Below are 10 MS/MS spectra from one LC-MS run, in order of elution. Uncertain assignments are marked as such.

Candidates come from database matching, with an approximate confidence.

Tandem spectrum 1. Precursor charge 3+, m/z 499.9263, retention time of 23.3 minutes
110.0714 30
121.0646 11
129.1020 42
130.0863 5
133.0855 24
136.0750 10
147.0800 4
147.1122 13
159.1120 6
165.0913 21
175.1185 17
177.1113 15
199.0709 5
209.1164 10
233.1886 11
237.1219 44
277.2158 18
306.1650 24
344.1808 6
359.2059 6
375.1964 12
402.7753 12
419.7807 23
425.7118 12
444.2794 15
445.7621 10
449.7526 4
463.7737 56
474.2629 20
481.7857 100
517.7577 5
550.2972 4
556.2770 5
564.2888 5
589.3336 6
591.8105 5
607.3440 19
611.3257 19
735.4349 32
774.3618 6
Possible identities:
  (+42.01)-SSVNKDTIHVAER (very high, 99%)
Modified residues: acetylation on the N-terminus | Intensity explained: 20%
Marked peaks:
110.0714 30 imm(H)
121.0646 11 n/a
129.1020 42 n/a
130.0863 5 n/a
133.0855 24 n/a
136.0750 10 n/a
147.0800 4 n/a
147.1122 13 n/a
159.1120 6 n/a
165.0913 21 n/a
175.1185 17 y1
177.1113 15 n/a
199.0709 5 b2-18
209.1164 10 n/a
233.1886 11 n/a
237.1219 44 n/a
277.2158 18 n/a
306.1650 24 y5^2+
344.1808 6 n/a
359.2059 6 n/a
375.1964 12 y3
402.7753 12 n/a
419.7807 23 n/a
425.7118 12 n/a
444.2794 15 n/a
445.7621 10 n/a
449.7526 4 n/a
463.7737 56 n/a
474.2629 20 y4
481.7857 100 n/a
517.7577 5 n/a
550.2972 4 n/a
556.2770 5 n/a
564.2888 5 n/a
589.3336 6 n/a
591.8105 5 y10^2+
607.3440 19 n/a
611.3257 19 y5
735.4349 32 n/a
774.3618 6 b7

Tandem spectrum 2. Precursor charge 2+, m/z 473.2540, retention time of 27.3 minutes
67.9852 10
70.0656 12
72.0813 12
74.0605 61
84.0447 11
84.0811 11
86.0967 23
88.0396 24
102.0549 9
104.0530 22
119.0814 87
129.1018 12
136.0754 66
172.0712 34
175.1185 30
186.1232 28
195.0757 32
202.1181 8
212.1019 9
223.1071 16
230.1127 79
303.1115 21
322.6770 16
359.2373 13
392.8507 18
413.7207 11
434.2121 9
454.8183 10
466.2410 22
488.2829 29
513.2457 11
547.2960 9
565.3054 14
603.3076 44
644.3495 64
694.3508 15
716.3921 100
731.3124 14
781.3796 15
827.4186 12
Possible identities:
  TQLDEAIR (very high, 99%)
Modified residues: none | Intensity explained: 44%
Marked peaks:
67.9852 10 n/a
70.0656 12 n/a
72.0813 12 n/a
74.0605 61 a1
84.0447 11 imm(E-18)
84.0811 11 n/a
86.0967 23 imm(L/I)
88.0396 24 imm(D)
102.0549 9 imm(E)
104.0530 22 n/a
119.0814 87 n/a
129.1018 12 n/a
136.0754 66 n/a
172.0712 34 n/a
175.1185 30 y1
186.1232 28 n/a
195.0757 32 n/a
202.1181 8 a2
212.1019 9 b2-18
223.1071 16 n/a
230.1127 79 b2
303.1115 21 n/a
322.6770 16 n/a
359.2373 13 y3
392.8507 18 n/a
413.7207 11 y7-18^2+
434.2121 9 n/a
454.8183 10 n/a
466.2410 22 n/a
488.2829 29 y4
513.2457 11 n/a
547.2960 9 n/a
565.3054 14 n/a
603.3076 44 y5
644.3495 64 n/a
694.3508 15 n/a
716.3921 100 y6
731.3124 14 n/a
781.3796 15 n/a
827.4186 12 y7-17

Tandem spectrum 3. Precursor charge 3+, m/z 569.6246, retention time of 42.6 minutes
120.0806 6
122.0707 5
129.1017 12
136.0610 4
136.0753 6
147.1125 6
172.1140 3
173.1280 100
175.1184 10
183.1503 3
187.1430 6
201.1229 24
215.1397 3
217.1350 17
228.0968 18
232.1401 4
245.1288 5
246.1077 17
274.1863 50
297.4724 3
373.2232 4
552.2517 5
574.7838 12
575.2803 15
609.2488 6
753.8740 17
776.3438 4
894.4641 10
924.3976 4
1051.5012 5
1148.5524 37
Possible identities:
  SLSSALPFKEEEDVR (high, 90%)
Modified residues: none | Intensity explained: 81%
Marked peaks:
120.0806 6 imm(F)
122.0707 5 n/a
129.1017 12 n/a
136.0610 4 n/a
136.0753 6 n/a
147.1125 6 n/a
172.1140 3 n/a
173.1280 100 a2
175.1184 10 y1
183.1503 3 n/a
187.1430 6 n/a
201.1229 24 b2
215.1397 3 n/a
217.1350 17 PF-28 internal
228.0968 18 SSA-18 internal
232.1401 4 n/a
245.1288 5 PF internal
246.1077 17 SSA internal
274.1863 50 y2
297.4724 3 n/a
373.2232 4 PFK internal
552.2517 5 n/a
574.7838 12 y9^2+
575.2803 15 y9^2+ 13C
609.2488 6 n/a
753.8740 17 y13^2+
776.3438 4 y6
894.4641 10 n/a
924.3976 4 n/a
1051.5012 5 y8
1148.5524 37 y9

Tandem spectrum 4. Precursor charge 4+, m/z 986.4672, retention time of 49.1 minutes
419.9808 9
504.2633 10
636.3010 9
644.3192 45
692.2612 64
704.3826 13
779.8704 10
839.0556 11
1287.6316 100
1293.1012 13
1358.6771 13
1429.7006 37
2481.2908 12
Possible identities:
  KEQVKEEEQTAEELEQEQDNVAAPEEEVTVVEEK (low, 60%)
Marked peaks:
419.9808 9 n/a
504.2633 10 y4
636.3010 9 n/a
644.3192 45 y11^2+
692.2612 64 n/a
704.3826 13 y6
779.8704 10 b13^2+
839.0556 11 n/a
1287.6316 100 y11
1293.1012 13 b22^2+
1358.6771 13 y12
1429.7006 37 b12
2481.2908 12 n/a

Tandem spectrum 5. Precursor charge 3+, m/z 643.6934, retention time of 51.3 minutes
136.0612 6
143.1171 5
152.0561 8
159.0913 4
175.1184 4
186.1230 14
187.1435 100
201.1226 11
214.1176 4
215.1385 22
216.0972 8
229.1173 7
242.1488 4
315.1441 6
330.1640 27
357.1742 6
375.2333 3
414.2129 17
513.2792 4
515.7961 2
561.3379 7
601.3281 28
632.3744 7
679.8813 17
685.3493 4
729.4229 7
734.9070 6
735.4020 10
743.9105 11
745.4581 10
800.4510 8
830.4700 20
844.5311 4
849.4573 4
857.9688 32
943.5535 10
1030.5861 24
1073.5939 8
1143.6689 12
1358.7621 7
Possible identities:
  ITDQILQLLKEDSEKR (high, 90%)
Modified residues: none | Intensity explained: 46%
Marked peaks:
136.0612 6 n/a
143.1171 5 n/a
152.0561 8 n/a
159.0913 4 n/a
175.1184 4 y1
186.1230 14 n/a
187.1435 100 a2
201.1226 11 n/a
214.1176 4 n/a
215.1385 22 b2
216.0972 8 n/a
229.1173 7 n/a
242.1488 4 QI internal
315.1441 6 n/a
330.1640 27 b3
357.1742 6 DQI internal
375.2333 3 n/a
414.2129 17 n/a
513.2792 4 n/a
515.7961 2 n/a
561.3379 7 n/a
601.3281 28 n/a
632.3744 7 n/a
679.8813 17 y11^2+
685.3493 4 n/a
729.4229 7 n/a
734.9070 6 n/a
735.4020 10 n/a
743.9105 11 n/a
745.4581 10 n/a
800.4510 8 y13^2+
830.4700 20 n/a
844.5311 4 n/a
849.4573 4 y14-17^2+
857.9688 32 y14^2+
943.5535 10 n/a
1030.5861 24 n/a
1073.5939 8 n/a
1143.6689 12 n/a
1358.7621 7 y11

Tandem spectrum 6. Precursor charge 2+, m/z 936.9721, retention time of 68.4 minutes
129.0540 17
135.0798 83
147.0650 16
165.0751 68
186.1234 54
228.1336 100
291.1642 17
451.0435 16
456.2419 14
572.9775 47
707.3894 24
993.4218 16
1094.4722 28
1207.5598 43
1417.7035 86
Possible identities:
  LNLDPLLTDDMNNLSGK (high, 90%)
Modified residues: none | Intensity explained: 57%
Marked peaks:
129.0540 17 n/a
135.0798 83 n/a
147.0650 16 n/a
165.0751 68 n/a
186.1234 54 y2-18
228.1336 100 b2
291.1642 17 y3
451.0435 16 n/a
456.2419 14 b4
572.9775 47 n/a
707.3894 24 n/a
993.4218 16 y9
1094.4722 28 y10
1207.5598 43 y11
1417.7035 86 y13

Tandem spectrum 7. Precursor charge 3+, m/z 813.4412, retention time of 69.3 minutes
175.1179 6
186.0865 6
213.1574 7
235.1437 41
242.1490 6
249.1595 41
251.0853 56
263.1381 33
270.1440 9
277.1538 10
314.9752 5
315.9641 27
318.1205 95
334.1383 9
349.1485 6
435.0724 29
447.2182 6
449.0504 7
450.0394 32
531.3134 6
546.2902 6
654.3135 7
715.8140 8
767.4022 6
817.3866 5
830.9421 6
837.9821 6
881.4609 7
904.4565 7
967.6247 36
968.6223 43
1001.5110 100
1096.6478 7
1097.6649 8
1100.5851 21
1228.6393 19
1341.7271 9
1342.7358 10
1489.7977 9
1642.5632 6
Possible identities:
  IYSTVITTAFLQVPHLYTTNR (very high, 99%)
Modified residues: none | Intensity explained: 34%
Marked peaks:
175.1179 6 y1
186.0865 6 n/a
213.1574 7 n/a
235.1437 41 n/a
242.1490 6 n/a
249.1595 41 a2
251.0853 56 n/a
263.1381 33 n/a
270.1440 9 n/a
277.1538 10 b2
314.9752 5 n/a
315.9641 27 n/a
318.1205 95 n/a
334.1383 9 n/a
349.1485 6 n/a
435.0724 29 n/a
447.2182 6 b4-18
449.0504 7 n/a
450.0394 32 n/a
531.3134 6 n/a
546.2902 6 b5-18
654.3135 7 y5
715.8140 8 n/a
767.4022 6 y6
817.3866 5 n/a
830.9421 6 y14^2+
837.9821 6 n/a
881.4609 7 y15^2+
904.4565 7 y7
967.6247 36 n/a
968.6223 43 n/a
1001.5110 100 y8
1096.6478 7 n/a
1097.6649 8 n/a
1100.5851 21 y9
1228.6393 19 y10
1341.7271 9 y11
1342.7358 10 y11 13C
1489.7977 9 n/a
1642.5632 6 n/a

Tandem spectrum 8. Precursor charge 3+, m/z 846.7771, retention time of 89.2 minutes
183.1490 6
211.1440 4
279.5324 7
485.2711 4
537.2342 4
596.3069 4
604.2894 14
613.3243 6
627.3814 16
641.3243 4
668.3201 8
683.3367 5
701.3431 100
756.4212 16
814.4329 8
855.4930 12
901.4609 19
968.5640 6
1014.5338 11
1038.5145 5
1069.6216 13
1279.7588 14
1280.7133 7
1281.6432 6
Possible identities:
  LNTGVQPDNVLEMLLSLPPGSESK (high, 90%)
Modified residues: none | Intensity explained: 65%
Marked peaks:
183.1490 6 LP-28 internal
211.1440 4 LP internal
279.5324 7 n/a
485.2711 4 b5
537.2342 4 n/a
596.3069 4 b6-17
604.2894 14 y6
613.3243 6 b6
627.3814 16 n/a
641.3243 4 n/a
668.3201 8 PDNVLE internal
683.3367 5 y7-18
701.3431 100 y7
756.4212 16 n/a
814.4329 8 y8
855.4930 12 n/a
901.4609 19 y9
968.5640 6 n/a
1014.5338 11 y10
1038.5145 5 b10
1069.6216 13 n/a
1279.7588 14 n/a
1280.7133 7 n/a
1281.6432 6 n/a

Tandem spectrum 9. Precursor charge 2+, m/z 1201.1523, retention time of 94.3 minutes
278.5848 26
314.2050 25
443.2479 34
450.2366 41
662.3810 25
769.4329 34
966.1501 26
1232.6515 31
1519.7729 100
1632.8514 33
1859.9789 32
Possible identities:
  SLLEVNLIDATELDNVLVTAMK (high, 90%)
Modified residues: none | Intensity explained: 87%
Marked peaks:
278.5848 26 n/a
314.2050 25 b3
443.2479 34 b4
450.2366 41 y4
662.3810 25 y6
769.4329 34 b7
966.1501 26 n/a
1232.6515 31 y11
1519.7729 100 y14
1632.8514 33 y15
1859.9789 32 y17

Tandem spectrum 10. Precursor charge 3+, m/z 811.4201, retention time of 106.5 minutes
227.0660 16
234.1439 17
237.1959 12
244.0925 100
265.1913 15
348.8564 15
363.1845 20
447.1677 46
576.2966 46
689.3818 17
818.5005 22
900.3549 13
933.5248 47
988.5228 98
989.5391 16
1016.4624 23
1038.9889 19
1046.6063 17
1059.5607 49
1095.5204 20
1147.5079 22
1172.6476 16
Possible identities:
  IDMGDGTNLVMILAGELLNVSEK (high, 90%)
Modified residues: none | Intensity explained: 44%
Marked peaks:
227.0660 16 n/a
234.1439 17 n/a
237.1959 12 n/a
244.0925 100 n/a
265.1913 15 n/a
348.8564 15 n/a
363.1845 20 y3
447.1677 46 n/a
576.2966 46 y5
689.3818 17 y6
818.5005 22 n/a
900.3549 13 n/a
933.5248 47 n/a
988.5228 98 y9
989.5391 16 n/a
1016.4624 23 b10
1038.9889 19 n/a
1046.6063 17 n/a
1059.5607 49 y10
1095.5204 20 n/a
1147.5079 22 b11
1172.6476 16 y11

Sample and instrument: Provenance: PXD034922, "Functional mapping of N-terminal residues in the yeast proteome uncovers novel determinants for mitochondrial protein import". Sample source (organism): Saccharomyces cerevisiae. The study tests whether N-terminal acetyltransferases NatA, NatB and NatC bind translating ribosomes that make specific sets of proteins, especially mitochondrial precursors for NatC. Protein A-tagged catalytic subunits (Ard1p, Nat3p, Mak3p) were immunoprecipitated by selective translating ribosome affinity purification, with an untagged strain as control. Co-purified proteins were identified by label-free LC-MS/MS in two independent experiments. Conditions of this sample: strain: BY4741; material: cells; genotype: ARD1-protein A tagged; treatment: bait Ard1p (NatA); extract: IgG affinity purification of translating ribosomes (sel-TRAP). The digesting enzyme was trypsin. The instrument in this experiment was Q Exactive; ions were fragmented by HCD.